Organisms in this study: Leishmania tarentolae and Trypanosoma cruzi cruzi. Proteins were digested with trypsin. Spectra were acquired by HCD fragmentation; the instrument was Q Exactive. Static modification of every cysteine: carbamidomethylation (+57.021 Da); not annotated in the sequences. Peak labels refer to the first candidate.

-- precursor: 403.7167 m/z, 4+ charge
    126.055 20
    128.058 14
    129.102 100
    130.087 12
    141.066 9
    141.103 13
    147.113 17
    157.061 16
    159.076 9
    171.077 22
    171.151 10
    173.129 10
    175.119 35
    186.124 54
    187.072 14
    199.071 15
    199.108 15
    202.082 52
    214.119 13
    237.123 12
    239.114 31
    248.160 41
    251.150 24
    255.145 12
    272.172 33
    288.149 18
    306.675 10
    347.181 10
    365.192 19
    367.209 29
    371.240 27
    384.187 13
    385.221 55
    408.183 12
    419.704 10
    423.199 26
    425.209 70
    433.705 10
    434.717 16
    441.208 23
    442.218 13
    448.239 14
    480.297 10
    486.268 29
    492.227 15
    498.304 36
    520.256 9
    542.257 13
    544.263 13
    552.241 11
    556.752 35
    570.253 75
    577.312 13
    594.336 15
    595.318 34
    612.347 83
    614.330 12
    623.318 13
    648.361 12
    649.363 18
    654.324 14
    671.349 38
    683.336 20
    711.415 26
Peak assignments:
147.113 y1
248.160 y2
385.221 y3
498.304 y4
612.347 y5
306.675 y5 2+
711.415 y6
129.102 y1-H2O
130.087 y1-NH3
367.209 y3-H2O
480.297 y4-H2O
594.336 y5-H2O
595.318 y5-NH3
448.239 y8-NH3 2+
199.071 b2-NH3
384.187 b4-NH3
441.208 b5-NH3
570.253 b6-NH3
683.336 b7-NH3
442.218 b9-H2O 2+
365.192 internal NLH
Peptide candidates:
1. QSGKGELSNVNLHTK [good]
Monoisotopic mass: 1610.8376 Da
Precursor error: +0.0 ppm
Bonds covered: 6 of 14
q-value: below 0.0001
From protein: Uncharacterized protein (LtaPh_1912651, A0A640KEC3)
Location: 60-74
Species: Leishmania tarentolae
Observed mass: 1610.838 Da
Order not fixed by the main ion series: Q1-N9